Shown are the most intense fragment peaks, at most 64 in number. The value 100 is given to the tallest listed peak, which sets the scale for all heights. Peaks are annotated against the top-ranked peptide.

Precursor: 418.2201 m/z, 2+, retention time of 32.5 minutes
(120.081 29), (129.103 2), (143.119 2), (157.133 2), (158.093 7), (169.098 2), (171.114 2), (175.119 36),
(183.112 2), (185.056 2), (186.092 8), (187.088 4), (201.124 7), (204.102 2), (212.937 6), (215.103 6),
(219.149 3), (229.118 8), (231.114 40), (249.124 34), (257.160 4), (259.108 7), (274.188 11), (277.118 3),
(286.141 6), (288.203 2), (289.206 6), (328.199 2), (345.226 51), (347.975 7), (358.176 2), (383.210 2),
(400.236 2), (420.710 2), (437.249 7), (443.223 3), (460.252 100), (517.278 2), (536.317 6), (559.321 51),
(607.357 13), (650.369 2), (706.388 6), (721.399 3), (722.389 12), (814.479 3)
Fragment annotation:
ion	m/z
y1 +R	175.119
y2 +V	274.188
y3 +A	345.226
y4 +D	460.252
y5 +V	559.321
y6 +F	706.388
b2 +EF	277.118
y1-NH3	158.093
y2-NH3	257.160
y3-NH3	328.199
y4-NH3	443.223
b2-H2O	259.108
b3-H2O	358.176
a2	249.124
int. AV-CO	143.119
int. AV	171.114
int. VD	215.103
int. VDA	286.141
imm F	120.081
Leading candidate: EFVDAVR - 0.99
Modified residues: none
Chemical formula: C37H58N10O12
Monoisotopic mass: 834.4236 Da
Explained intensity: 70%
Bond coverage: 6 of 6
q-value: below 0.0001
Species: Brucella abortus
Measured neutral mass: 834.426 Da
Residues the ladder does not order: none
Probably co-isolated: LDAVVYR/2 at m/z 418.24, with b2 229.118, y3 437.249, y4 536.317, y5 607.357, y6 722.389

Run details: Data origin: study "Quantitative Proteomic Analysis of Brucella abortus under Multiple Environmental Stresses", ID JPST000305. The sample was sourced from Brucella abortus. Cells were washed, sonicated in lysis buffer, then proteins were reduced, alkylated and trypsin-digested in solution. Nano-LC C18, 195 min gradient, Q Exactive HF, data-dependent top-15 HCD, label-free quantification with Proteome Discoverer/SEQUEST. The sample: strain: 104-M; material: cells. Proteolysis was carried out with trypsin.